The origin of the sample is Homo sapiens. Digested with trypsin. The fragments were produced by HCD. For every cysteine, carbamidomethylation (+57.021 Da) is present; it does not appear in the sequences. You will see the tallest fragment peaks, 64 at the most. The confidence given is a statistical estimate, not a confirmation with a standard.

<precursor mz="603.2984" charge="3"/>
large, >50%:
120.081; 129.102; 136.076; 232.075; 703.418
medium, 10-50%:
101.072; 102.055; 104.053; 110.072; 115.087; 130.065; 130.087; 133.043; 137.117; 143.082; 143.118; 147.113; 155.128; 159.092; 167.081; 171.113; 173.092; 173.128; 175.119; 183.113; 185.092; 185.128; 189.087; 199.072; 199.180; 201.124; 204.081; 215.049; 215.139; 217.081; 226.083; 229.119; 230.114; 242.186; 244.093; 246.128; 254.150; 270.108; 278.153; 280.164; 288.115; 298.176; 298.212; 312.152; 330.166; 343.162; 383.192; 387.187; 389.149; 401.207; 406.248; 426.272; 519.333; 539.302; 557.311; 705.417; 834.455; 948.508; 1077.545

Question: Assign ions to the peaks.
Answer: y6 703.418, y1-H2O 129.102, b2 232.075, immonium E 102.055, y1 147.113, y9 1077.545, a2 204.081, int. PSLK 426.272, immonium M 104.053, y1-NH3 130.087, y8 948.508, y2 278.153, int. LDT 330.166, y3 406.248, int. PSLKM 557.311, int. PSL-H2O 280.164, y7 834.455, int. PSL 298.176, y4 519.333, immonium C(cam) 133.043, int. VEN 343.162, int. DTAV 387.187, int. CLD 389.149

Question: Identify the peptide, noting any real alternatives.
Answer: ACLDTAVENMPSLKMK 99%

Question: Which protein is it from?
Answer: Fatty acid synthase (FASN, P49327), residues 1226 to 1241.

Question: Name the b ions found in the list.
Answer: b2.

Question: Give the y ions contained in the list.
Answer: y1, y2, y3, y4, y6, y7, y8 and y9.